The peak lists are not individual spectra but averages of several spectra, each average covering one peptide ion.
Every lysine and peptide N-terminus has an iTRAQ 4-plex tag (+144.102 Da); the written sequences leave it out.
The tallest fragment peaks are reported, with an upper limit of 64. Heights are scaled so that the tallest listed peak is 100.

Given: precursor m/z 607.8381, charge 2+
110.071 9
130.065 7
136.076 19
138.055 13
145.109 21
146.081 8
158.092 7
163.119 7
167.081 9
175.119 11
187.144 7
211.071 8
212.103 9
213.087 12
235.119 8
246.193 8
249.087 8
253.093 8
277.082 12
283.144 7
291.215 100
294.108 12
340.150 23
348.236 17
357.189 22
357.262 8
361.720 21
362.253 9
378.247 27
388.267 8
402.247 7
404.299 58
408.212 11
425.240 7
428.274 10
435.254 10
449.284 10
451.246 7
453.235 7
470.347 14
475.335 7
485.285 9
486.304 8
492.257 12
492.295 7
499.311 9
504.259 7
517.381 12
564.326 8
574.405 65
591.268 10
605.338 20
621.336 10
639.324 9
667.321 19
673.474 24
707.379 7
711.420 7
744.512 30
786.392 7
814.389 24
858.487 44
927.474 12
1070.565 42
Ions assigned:
175.119  y(1)
711.420  y(5)
858.487  y(6)
357.189  b(2)
504.259  b(3)
667.321  b(4)
814.389  b(5)
927.474  b(6)
158.092  y(1)-NH3
639.324  a(4)
786.392  a(5)
136.076  imm(Y)
145.109  whole tag
Candidate: PDFYFLIR
Confidence: 0.99
Also possible: none found
PTMs: only the fixed ones
Calculated monoisotopic mass: 1213.6617 Da
Share of listed intensity explained: 21%
Order taken from the database: P1-D2

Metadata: Origin (species): Plasmodium falciparum. Frag. method: HCD.